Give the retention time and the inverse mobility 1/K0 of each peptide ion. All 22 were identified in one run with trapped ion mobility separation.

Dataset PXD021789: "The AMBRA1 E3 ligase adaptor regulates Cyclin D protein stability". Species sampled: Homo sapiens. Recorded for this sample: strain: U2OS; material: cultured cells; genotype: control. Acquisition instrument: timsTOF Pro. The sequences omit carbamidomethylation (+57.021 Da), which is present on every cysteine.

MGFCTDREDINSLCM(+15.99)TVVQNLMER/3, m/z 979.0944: 32.7 min, 1/K0 1.057
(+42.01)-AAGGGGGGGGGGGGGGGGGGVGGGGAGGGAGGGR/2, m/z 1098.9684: 17.4 min, 1/K0 1.205
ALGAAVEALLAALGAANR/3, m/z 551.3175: 42.1 min, 1/K0 0.882
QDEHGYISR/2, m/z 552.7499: 2.1 min, 1/K0 0.872
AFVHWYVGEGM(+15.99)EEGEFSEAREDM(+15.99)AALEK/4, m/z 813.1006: 22.4 min, 1/K0 1.042
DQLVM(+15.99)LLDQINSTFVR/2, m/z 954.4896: 38.6 min, 1/K0 1.153
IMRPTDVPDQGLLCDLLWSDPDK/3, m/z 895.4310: 32.6 min, 1/K0 1.016
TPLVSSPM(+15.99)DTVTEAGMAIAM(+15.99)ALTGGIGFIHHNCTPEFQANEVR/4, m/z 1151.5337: 41.4 min, 1/K0 1.227
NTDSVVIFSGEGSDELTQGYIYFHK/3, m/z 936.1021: 28.0 min, 1/K0 1.069
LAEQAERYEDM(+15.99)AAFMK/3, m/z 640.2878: 16.9 min, 1/K0 0.907
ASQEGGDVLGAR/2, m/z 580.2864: 7.5 min, 1/K0 0.880
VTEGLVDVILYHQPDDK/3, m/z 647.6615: 25.7 min, 1/K0 0.910
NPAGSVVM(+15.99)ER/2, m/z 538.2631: 6.0 min, 1/K0 0.862
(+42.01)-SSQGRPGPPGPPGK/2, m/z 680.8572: 7.8 min, 1/K0 0.955
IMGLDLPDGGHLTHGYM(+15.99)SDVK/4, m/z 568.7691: 21.4 min, 1/K0 0.910
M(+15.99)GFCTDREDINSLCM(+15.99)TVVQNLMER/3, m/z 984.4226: 31.2 min, 1/K0 1.047
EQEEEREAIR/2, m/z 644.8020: 1.0 min, 1/K0 0.926
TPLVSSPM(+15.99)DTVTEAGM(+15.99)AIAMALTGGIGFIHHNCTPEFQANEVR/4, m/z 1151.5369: 41.0 min, 1/K0 1.229
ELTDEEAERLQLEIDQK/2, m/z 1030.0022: 20.4 min, 1/K0 1.227
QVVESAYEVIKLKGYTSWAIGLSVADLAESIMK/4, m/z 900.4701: 42.4 min, 1/K0 0.961
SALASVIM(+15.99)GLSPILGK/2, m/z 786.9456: 34.0 min, 1/K0 1.055
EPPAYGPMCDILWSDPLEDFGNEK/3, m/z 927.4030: 35.9 min, 1/K0 1.036